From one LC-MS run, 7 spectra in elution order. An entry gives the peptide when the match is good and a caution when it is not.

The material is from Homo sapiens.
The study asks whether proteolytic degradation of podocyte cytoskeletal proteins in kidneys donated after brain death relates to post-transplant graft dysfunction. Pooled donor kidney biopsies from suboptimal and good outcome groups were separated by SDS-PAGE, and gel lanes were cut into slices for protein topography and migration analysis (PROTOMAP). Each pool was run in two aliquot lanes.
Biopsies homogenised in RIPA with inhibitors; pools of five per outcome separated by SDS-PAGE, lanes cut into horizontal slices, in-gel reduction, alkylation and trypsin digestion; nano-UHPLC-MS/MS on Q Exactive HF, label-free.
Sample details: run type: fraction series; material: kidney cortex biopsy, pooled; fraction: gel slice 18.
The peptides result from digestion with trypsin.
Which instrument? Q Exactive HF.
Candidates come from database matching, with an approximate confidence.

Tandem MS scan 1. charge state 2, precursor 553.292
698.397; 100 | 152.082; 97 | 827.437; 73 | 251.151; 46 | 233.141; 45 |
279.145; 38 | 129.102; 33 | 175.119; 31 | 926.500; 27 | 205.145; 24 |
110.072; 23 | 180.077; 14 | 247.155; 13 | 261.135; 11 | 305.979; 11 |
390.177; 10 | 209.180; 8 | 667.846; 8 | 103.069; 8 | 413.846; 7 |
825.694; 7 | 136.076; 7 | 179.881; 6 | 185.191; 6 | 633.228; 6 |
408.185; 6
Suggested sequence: [Acetyl]-HVEPGNAAIR
Certainty: long shot, 35%
Alternatives: another sequence or form, likely, 65%
Precursor neutral mass: 1104.569 Da
Peak identities: {"y_7": 698.397, "a_1": 152.082, "y_8": 827.437, "a_2": 251.151, "b_2": 279.145, "y_1": 175.119, "y_9": 926.500, "imm. H": 110.072, "b_1": 180.077, "b_2-18": 261.135, "b_3-18": 390.177, "b_3": 408.185}

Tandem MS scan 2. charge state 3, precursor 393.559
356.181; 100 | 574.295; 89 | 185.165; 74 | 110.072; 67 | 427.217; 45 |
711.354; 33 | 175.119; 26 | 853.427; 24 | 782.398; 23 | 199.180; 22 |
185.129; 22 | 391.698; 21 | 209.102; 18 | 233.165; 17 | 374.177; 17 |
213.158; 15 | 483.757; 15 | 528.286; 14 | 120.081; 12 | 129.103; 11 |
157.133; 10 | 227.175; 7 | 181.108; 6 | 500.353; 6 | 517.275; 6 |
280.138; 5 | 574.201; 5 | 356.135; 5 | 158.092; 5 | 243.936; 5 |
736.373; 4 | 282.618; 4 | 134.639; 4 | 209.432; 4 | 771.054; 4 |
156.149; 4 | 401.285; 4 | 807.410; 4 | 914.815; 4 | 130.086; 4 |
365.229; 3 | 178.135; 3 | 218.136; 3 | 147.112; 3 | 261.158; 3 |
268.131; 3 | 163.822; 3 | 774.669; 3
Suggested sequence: VLIAAHGNS[Formyl]LR
Certainty: very likely, 85%
Alternatives: another sequence or form, long shot, 15%
Mods: formylation on S9 | Molecular formula: C51H87N17O15 | Bonds covered: 7 of 10 | Precursor neutral mass: 1177.655 Da
Peak identities: {"y_6^2+": 356.181, "y_5": 574.295, "a_2": 185.165, "imm. H": 110.072, "y_8^2+": 427.217, "y_6": 711.354, "y_1": 175.119, "y_8": 853.427, "y_7": 782.398, "int(LI-28)": 199.180, "int(IA)": 185.129, "y_7^2+": 391.698, "int(AH)": 209.102, "b_2": 213.158, "y_9^2+": 483.757, "int(IA-28)": 157.133, "int(LI)": 227.175, "int(AH-28)": 181.108, "y_4": 517.275, "y_1-17": 158.092}

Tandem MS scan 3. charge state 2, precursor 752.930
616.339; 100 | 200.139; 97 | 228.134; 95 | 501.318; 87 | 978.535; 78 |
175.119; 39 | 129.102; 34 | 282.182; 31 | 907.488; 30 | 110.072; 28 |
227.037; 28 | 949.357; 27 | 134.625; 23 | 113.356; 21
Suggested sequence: NLLSVAYKN[Deamidated]VVGAR
Certainty: very likely, 85%
Alternatives: another sequence or form, long shot, 15%
Mods: deamidation on N9 | Molecular formula: C67H113N19O20 | Bonds covered: 6 of 13 | Precursor neutral mass: 1503.845 Da
Peak identities: {"y_6": 616.339, "a_2": 200.139, "b_2": 228.134, "y_5": 501.318, "y_9": 978.535, "y_1": 175.119, "y_8": 907.488}

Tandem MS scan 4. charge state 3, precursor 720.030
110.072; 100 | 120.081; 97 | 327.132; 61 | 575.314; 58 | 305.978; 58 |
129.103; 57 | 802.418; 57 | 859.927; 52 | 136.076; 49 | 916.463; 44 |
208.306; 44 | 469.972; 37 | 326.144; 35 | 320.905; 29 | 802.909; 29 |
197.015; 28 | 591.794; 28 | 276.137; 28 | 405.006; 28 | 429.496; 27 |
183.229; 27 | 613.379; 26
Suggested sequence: TSHLDLPEDFQEMGLLRR selected as M+1
Certainty: toss-up, 60%
Alternatives: another sequence or form, toss-up, 40%
Precursor neutral mass: 2157.068 Da (M+1 peak)
Peak identities: {"imm. H": 110.072, "imm. F": 120.081, "y_9^2+": 575.314, "y_13^2+": 802.418, "y_14^2+": 859.927, "y_15^2+": 916.463, "b_3": 326.144}

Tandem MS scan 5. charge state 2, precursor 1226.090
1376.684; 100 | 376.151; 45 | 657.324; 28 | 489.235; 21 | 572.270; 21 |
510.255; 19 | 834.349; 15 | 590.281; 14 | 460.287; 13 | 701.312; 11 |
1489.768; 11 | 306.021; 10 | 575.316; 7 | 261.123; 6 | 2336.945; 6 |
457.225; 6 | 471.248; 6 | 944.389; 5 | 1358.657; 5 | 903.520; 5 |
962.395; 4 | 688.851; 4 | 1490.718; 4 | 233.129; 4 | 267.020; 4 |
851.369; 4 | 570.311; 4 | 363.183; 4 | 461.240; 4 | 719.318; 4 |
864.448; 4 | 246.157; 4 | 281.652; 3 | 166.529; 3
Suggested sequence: [Delta:H(2)C(2)]-YADLTEDQLPSC[Carbamidomethyl]ESLKDTIAR
Certainty: very likely, 90%
Mods: an acetaldehyde adduct on the N-terminus and carbamidomethylation on C12 | Bonds covered: 12 of 20 | Precursor neutral mass: 2450.165 Da
Peak identities: {"y_12": 1376.684, "b_3": 376.151, "b_4": 489.235, "b_5-18": 572.270, "b_7": 834.349, "b_5": 590.281, "y_4": 460.287, "b_6-18": 701.312, "y_13": 1489.768, "y_5": 575.316, "b_2": 261.123, "b_8-18": 944.389, "y_12-18": 1358.657, "y_8": 903.520, "b_8": 962.395, "y_12^2+": 688.851, "a_2": 233.129, "a_4": 461.240, "b_6": 719.318, "y_2": 246.157}

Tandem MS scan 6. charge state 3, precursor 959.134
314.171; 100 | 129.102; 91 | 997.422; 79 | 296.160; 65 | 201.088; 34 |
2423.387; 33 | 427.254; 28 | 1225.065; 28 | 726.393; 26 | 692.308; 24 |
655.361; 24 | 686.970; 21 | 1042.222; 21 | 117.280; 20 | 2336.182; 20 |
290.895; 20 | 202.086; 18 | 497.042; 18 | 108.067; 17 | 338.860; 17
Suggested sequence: [Delta:H(2)C(2)]-SSILLDVKPWDDETDMAKLEEC[Carbamidomethyl]VR
Certainty: toss-up, 40%
Alternatives: another sequence or form, toss-up, 60%
Precursor neutral mass: 2874.380 Da
Peak identities: {"b_3": 314.171, "y_16^2+": 997.422, "b_3-18": 296.160, "b_2": 201.088, "b_4": 427.254, "y_20^2+": 1225.065, "y_5": 692.308, "b_6": 655.361}

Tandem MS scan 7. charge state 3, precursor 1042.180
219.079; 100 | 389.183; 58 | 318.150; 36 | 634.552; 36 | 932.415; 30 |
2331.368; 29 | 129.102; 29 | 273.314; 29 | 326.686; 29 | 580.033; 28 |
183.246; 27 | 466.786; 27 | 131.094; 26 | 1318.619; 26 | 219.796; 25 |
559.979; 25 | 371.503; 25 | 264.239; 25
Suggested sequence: SMVAVMDSDTTGKLGFEEFKYLWNNIK selected as M+1
Certainty: toss-up, 55%
Alternatives: another sequence or form, toss-up, 45%
Precursor neutral mass: 3123.518 Da (M+1 peak)
Peak identities: {"b_2": 219.079, "b_4": 389.183, "b_3": 318.150, "y_1-18": 129.102, "b_23^2+": 1318.619}